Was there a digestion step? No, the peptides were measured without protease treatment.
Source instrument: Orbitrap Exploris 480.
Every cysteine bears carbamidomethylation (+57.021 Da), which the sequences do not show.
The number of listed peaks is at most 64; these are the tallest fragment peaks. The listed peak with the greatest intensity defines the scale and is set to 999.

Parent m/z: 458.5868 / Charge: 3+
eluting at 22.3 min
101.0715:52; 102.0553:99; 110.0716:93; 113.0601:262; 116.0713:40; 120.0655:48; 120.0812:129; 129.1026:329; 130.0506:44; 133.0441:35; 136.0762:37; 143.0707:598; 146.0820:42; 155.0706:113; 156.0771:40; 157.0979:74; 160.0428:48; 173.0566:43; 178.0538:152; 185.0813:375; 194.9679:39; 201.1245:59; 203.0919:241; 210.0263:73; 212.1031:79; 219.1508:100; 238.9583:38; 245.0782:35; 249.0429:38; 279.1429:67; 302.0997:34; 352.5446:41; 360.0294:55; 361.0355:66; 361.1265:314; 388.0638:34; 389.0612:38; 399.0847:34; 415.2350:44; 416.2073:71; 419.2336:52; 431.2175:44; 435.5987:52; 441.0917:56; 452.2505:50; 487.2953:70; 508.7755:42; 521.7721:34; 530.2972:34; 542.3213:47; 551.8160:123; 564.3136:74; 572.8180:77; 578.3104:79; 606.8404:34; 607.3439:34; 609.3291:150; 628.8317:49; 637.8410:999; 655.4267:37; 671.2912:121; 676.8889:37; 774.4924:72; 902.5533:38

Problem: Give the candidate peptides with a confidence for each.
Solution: VGDEAQSKRGILT
Posterior probability: 0.99
Competing matches: n/a

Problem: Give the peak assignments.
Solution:
* 120.0655 = y1 +T
* 774.4924 = y7
* 902.5533 = y8 +Q
* 487.2953 = y9++ +A
* 551.8160 = y10++ +E
* 609.3291 = y11++ +D
* 637.8410 = y12++ +G
* 157.0979 = b2 +VG
* 102.0553 = y1-H2O
* 628.8317 = y12-H2O++
* 129.1026 = a2
* 302.0997 = int. GDE
* 415.2350 = int. AQSK
* 101.0715 = immonium Q